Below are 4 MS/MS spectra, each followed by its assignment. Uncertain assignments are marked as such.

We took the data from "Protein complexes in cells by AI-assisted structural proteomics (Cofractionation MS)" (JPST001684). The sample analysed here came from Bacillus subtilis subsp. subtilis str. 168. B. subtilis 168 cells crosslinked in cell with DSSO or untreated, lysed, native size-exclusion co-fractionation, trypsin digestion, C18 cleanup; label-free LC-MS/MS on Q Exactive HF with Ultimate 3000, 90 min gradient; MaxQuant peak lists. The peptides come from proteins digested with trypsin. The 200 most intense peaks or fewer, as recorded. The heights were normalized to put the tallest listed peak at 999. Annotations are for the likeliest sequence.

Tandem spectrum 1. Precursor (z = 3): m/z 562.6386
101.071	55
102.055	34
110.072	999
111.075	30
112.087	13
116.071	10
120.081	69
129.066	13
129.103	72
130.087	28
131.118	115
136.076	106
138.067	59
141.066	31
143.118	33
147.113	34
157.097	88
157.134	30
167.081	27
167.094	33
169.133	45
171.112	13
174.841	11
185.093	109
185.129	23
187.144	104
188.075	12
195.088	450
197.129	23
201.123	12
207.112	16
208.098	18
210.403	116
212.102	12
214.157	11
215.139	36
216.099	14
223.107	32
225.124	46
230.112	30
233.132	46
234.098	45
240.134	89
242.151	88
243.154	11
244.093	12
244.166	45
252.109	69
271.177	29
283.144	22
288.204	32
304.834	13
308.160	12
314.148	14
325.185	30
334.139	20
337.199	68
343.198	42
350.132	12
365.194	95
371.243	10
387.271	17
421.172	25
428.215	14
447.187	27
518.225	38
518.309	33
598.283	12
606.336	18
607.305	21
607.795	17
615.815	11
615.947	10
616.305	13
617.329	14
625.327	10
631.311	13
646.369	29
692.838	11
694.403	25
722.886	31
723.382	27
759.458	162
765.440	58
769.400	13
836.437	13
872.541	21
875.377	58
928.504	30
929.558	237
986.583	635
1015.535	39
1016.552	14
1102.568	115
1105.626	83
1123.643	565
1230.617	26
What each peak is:
  101.071 imm Q
  112.087 imm R-NH3
  120.081 imm F
  129.103 y1-H2O+
  130.087 y1-NH3+
  136.076 imm Y
  147.113 y1+
  214.157 a2+
  225.124 b2-NH3+
  242.151 b2+
  243.154 b2+ isotope
  244.166 y2+
  325.185 b3-H2O+
  343.198 b3+
  607.305 y10-NH3++
  615.815 y10++
  694.403 y5+
  722.886 y12++
  723.382 y12++ isotope
  765.440 y6+
  928.504 y7+
  1015.535 y8+
  1102.568 y9+
  1230.617 y10+
Best hit: IQTLQSSYAFRFPK
Confidence in the match: probable
Monoisotopic mass: 1684.8937 Da | Precursor mass error: +0.2 ppm | Explained intensity: 16% | Protein: Exodeoxyribonuclease 7 large subunit (xseA, P54521) | Location: 295-308 | Residues the ladder does not order: I1-Q2, F10-F12

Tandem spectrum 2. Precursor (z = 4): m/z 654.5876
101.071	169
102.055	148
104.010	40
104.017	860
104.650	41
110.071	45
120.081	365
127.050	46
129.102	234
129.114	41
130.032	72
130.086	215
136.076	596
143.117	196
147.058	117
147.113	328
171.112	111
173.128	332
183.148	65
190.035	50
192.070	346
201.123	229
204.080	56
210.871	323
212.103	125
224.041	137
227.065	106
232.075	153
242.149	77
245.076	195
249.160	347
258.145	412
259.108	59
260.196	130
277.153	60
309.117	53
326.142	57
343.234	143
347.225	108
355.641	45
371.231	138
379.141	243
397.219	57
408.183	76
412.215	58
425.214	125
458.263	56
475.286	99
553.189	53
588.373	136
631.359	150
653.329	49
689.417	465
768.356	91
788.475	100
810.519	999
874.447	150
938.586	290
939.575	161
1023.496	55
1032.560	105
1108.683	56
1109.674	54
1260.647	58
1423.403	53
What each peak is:
  101.071 imm Q
  102.055 imm E
  110.071 imm H
  120.081 imm F
  129.102 y1-H2O+
  130.086 y1-NH3+
  147.058 a1+
  147.113 y1+
  204.080 a2+
  232.075 b2+
  260.196 y2+
  379.141 b3+
  631.359 y5+
  874.447 y7+
  1023.496 b9+
Best hit: C[+71.0371]GFVGVFNKHPLAQTADQEELIK
Confidence in the match: probable
Protein: Asparagine synthetase [glutamine-hydrolyzing] 1 (asnB, P54420) | Location: 2-24

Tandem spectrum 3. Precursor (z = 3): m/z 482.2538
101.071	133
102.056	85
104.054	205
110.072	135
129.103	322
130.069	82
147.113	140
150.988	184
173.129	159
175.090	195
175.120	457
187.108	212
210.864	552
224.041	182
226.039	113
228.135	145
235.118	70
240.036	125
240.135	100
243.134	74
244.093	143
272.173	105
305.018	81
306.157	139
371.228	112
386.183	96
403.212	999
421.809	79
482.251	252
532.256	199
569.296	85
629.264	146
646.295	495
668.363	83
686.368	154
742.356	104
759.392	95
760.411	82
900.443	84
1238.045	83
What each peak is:
  102.056 a1+
  104.054 imm M
  175.120 y1+
  187.108 internal SV
  228.135 internal LN
  240.135 b2-H2O+
  243.134 internal IE
  244.093 internal NE
  306.157 y2+
  371.228 b3+
  386.183 y3-NH3+
  403.212 y3+
  482.251 precursor+++
  532.256 y4+
  569.296 b5-H2O+
  629.264 y5-NH3+
  646.295 y5+
  668.363 b6-H2O+
  686.368 b6+
  742.356 y6-NH3+
  759.392 y6+
Best hit: EKIESVLNEPMR
Confidence in the match: secure
Monoisotopic mass: 1443.7392 Da | Precursor mass error: +0.3 ppm | Explained intensity: 60% | Residues the ladder does not order: E1-I3, E4-V6

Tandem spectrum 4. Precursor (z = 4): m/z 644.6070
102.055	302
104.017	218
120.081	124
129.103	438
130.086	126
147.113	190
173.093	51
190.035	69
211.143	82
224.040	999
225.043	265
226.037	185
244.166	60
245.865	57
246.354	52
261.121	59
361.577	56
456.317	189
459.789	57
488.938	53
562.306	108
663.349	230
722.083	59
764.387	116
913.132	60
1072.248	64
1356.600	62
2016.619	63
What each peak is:
  102.055 imm E
  129.103 y1-H2O+
  130.086 y1-NH3+
  147.113 y1+
  456.317 b4+
  562.306 y5+
  663.349 y6+
  764.387 y7+
Best hit: KLTIPLSELKPYVAEETTAC[+71.0371]AVK
Confidence in the match: uncertain